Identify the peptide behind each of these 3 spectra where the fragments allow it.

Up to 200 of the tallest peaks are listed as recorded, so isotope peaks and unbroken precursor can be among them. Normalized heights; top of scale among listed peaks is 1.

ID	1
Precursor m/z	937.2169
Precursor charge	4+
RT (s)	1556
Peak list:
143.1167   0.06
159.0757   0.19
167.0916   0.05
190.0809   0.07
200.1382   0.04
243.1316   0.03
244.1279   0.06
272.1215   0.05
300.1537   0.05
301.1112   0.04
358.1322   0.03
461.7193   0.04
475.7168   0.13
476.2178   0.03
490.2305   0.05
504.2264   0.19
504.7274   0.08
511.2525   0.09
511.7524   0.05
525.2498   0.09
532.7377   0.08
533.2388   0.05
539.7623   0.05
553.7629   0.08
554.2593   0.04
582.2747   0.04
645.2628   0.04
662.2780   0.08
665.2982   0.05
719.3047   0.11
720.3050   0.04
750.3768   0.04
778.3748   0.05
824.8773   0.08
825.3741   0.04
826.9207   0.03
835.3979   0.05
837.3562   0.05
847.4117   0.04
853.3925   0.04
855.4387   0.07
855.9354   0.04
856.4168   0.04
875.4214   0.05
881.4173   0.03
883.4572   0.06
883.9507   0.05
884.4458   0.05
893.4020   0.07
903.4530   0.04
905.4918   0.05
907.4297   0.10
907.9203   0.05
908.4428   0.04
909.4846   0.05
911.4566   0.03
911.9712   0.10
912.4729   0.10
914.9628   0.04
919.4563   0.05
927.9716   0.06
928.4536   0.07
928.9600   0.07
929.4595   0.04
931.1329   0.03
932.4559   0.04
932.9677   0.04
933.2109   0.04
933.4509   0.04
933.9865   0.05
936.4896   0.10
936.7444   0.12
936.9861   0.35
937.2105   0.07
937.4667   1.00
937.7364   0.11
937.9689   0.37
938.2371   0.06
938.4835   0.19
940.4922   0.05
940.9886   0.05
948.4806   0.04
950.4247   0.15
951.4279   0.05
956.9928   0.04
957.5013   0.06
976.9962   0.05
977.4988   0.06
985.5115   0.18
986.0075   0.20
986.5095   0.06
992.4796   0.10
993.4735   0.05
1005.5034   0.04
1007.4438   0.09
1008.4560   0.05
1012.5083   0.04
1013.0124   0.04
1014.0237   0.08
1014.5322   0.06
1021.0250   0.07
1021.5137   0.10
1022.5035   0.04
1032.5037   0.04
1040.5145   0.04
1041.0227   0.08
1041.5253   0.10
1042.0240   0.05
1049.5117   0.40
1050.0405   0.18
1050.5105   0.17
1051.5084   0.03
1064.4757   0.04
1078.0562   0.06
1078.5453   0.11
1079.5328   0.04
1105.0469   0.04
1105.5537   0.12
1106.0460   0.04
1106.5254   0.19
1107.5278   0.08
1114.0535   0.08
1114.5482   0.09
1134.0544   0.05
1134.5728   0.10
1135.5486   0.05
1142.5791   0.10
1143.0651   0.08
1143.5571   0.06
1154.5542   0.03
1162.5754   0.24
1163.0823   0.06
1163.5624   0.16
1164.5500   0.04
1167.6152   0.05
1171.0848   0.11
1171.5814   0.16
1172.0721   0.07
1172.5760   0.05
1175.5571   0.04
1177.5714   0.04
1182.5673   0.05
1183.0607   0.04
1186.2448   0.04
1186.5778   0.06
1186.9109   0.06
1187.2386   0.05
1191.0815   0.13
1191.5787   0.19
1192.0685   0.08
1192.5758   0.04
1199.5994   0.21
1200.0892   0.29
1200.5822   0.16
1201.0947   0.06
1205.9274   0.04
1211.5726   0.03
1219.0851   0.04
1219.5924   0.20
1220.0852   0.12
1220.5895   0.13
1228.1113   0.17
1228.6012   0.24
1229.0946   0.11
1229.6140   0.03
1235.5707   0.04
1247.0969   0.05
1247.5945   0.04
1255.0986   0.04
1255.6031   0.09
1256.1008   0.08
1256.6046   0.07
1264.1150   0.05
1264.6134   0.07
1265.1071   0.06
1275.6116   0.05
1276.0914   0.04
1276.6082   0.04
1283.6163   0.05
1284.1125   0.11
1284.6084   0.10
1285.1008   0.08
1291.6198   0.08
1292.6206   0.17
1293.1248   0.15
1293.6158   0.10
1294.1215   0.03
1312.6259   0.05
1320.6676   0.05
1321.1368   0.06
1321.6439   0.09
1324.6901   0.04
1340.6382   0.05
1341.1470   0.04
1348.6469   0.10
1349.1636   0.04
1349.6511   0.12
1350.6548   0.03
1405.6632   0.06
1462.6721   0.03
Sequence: PQYDIWGNTVNVASRMDSTGVQGRIQVTEEVHR with an M+3 precursor (less likely)
Annotated peaks: y18 2+ at 1021.51, y20 2+ +SR at 1143.07, y22 2+ +VA at 1228.11, b4 at 504.23, y18-H2O 2+ at 1012.51, y20-H2O 2+ at 1134.05, y20-NH3 2+ at 1134.57, y22-H2O 2+ at 1219.09, y22-NH3 2+ at 1219.59, b16-H2O 2+ at 907.92, a4 at 476.22, y18-H2O 2+ iso1 at 1013.01, y20 2+ iso1 at 1143.56, y22-NH3 2+ iso1 at 1220.09, y22-NH3 2+ iso2 at 1220.59, y22 2+ iso1 at 1228.60, y22 2+ iso2 at 1229.09, y22 2+ iso3 at 1229.61

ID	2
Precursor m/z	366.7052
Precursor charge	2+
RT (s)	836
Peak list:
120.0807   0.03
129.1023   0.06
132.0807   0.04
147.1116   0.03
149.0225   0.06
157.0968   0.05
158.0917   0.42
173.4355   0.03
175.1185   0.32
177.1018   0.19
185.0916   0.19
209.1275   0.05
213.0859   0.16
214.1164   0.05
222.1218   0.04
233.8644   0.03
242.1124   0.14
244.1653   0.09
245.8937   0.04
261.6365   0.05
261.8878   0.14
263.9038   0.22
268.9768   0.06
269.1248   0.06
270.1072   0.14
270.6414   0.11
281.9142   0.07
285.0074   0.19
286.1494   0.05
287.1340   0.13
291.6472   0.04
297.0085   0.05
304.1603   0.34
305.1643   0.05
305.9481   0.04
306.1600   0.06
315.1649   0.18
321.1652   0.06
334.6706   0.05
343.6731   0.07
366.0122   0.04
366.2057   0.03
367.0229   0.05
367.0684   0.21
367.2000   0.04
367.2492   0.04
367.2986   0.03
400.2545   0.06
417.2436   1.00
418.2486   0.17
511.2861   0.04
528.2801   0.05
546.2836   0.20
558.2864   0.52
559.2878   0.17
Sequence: KGEAAQK with an M+1 precursor (more likely than not) or KGESVGR (less likely)
Annotated peaks, taking the likeliest candidate: y1 +K at 147.11, y4 +AAQ at 417.24, y4 2+ at 209.13, y5 +E at 546.28, b3 +KGE at 315.16, y1-H2O at 129.10, y5-H2O at 528.28, b4-NH3 2+ at 185.09, p 2+ at 366.21, y4 iso1 at 418.25

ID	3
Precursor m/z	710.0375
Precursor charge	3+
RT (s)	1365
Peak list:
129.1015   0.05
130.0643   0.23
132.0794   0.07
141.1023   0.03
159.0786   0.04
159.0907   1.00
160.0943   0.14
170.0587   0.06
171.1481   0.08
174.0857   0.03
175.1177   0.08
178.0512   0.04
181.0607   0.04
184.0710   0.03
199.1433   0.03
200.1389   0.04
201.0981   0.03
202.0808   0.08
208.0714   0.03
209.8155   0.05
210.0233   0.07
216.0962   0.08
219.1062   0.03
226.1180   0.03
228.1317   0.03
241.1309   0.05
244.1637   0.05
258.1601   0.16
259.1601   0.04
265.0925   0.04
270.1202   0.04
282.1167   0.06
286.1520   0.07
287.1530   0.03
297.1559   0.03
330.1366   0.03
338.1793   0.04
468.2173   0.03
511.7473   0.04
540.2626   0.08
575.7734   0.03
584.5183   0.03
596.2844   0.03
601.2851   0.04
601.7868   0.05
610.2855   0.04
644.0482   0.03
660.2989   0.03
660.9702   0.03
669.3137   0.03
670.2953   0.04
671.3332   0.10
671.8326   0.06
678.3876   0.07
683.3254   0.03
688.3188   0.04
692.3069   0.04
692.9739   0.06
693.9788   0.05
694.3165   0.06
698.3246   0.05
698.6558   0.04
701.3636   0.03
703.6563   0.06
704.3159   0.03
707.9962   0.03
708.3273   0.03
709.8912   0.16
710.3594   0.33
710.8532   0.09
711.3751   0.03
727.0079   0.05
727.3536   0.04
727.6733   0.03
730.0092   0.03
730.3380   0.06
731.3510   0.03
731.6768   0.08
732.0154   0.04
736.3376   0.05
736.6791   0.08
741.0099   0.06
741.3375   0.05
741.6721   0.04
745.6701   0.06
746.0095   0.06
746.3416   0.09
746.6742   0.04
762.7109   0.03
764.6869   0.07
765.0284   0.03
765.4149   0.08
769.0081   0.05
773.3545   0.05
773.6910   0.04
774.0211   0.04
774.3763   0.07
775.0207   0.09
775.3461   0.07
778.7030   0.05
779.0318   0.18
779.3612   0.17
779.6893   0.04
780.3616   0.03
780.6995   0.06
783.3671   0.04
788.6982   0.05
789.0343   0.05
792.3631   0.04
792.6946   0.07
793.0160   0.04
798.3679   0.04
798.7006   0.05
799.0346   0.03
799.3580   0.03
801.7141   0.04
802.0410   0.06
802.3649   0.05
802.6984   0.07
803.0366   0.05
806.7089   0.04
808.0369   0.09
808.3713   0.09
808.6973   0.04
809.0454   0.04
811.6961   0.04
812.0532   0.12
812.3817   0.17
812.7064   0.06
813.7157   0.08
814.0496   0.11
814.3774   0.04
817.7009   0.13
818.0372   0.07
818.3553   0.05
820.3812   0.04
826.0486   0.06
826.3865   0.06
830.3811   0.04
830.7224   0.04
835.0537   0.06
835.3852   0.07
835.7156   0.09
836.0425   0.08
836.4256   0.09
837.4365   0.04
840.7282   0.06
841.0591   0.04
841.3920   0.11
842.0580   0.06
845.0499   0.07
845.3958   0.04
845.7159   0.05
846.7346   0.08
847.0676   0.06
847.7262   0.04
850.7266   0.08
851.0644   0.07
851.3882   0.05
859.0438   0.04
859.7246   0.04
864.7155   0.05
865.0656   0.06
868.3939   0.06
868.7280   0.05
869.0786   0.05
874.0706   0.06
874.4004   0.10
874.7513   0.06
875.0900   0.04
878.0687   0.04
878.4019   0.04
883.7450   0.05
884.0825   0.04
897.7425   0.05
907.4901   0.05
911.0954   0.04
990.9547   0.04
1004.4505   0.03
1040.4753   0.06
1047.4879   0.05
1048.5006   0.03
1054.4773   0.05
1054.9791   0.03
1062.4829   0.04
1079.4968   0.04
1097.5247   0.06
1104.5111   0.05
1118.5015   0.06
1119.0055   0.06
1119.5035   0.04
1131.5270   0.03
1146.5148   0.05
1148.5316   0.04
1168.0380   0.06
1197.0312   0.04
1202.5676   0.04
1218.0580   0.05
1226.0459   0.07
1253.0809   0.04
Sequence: AGGGPGAAAGAVGAGGAAAASGLAVYR (about even)
Annotated peaks: y1 +R at 175.12, y2 +Y at 338.18, y6 at 678.39, y7 +S at 765.41, y9 +AA at 907.49, b7 at 468.22, b9 +AA at 610.29, b16 at 1079.50

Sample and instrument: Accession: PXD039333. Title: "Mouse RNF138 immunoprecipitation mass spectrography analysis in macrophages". The sample was prepared from Mus musculus. The sample: strain: RAW264.7; material: macrophage cells; extract: co-immunoprecipitate, in-gel tryptic digest. enzyme=trypsin. The instrument was Q Exactive HF, and the fragmentation method was HCD.